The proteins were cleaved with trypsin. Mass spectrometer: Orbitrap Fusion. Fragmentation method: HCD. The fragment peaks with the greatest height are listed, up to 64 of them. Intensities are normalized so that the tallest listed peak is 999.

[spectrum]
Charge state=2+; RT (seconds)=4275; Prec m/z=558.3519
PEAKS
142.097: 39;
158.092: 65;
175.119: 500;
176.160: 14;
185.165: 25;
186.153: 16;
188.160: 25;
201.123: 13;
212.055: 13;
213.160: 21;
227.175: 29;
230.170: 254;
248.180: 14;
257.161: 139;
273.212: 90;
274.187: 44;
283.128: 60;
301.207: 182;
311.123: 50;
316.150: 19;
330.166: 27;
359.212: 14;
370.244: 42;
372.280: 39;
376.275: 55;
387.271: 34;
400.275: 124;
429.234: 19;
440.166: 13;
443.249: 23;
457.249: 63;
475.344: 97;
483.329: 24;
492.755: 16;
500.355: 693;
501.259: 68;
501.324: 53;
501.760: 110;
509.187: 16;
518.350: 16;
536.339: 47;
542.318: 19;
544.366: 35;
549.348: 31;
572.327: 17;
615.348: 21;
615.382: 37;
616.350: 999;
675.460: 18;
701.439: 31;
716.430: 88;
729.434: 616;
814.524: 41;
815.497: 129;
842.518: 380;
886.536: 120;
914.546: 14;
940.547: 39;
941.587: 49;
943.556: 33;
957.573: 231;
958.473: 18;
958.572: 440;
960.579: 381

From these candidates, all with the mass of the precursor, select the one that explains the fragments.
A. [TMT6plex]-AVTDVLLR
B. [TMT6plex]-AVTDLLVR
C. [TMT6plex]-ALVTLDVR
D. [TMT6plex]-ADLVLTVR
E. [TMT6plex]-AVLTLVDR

B, namely [TMT6plex]-AVTDLLVR. Match counts for b and y ions: 10 for A, 14 for B, 6 for C, 6 for D and 6 for E.

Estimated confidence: very high, 99%
Peaks accounted for: [(175.119, "y1 +R"), (274.187, "y2 +V"), (387.271, "y3 +L"), (500.355, "y4 +L"), (615.382, "y5 +D"), (716.430, "y6 +T"), (815.497, "y7 +V"), (301.207, "b1 +[TMT6plex]-A"), (400.275, "b2 +V"), (501.324, "b3 +T"), (616.350, "b4 +D"), (729.434, "b5 +L"), (842.518, "b6 +L"), (941.587, "b7 +V"), (158.092, "y1-NH3"), (257.161, "y2-NH3"), (370.244, "y3-NH3"), (483.329, "y4-NH3"), (273.212, "a1"), (372.280, "a2"), (701.439, "a5"), (814.524, "a6"), (549.348, "p-H2O²⁺"), (185.165, "int LV-CO"), (201.123, "int VT"), (213.160, "int LV"), (227.175, "int LL"), (316.150, "int VTD"), (330.166, "int TDL"), (429.234, "int VTDL"), (443.249, "int TDLL"), (230.170, "cleaved tag")]